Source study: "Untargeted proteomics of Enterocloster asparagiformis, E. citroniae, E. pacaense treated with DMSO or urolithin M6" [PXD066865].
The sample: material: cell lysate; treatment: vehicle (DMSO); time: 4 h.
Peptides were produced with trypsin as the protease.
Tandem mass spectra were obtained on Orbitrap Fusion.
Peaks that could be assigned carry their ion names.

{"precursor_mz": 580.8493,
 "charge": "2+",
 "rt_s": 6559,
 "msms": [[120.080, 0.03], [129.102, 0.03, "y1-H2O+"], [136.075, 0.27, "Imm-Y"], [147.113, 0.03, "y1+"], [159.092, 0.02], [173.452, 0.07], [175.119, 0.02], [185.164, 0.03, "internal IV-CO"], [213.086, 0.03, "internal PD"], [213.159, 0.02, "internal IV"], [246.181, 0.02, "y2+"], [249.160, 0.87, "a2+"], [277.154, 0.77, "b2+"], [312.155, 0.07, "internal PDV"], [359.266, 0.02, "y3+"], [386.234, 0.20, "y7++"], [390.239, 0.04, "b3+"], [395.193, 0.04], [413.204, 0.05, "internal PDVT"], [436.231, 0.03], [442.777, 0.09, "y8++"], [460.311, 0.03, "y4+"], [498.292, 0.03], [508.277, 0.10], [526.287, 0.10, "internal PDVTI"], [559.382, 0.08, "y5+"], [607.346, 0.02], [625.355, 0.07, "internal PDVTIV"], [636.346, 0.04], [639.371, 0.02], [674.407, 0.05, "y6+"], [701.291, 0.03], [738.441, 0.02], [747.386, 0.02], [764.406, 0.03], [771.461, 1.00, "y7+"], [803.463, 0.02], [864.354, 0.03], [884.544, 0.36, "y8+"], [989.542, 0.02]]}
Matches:
- YIIPDVTIVK	99%
Modified residues: none | Elemental formula: C56H93N11O15 | Calculated mass: 1159.6853 Da | Backbone bonds with an ion: 8 of 9 | Measured neutral mass: 1159.684 Da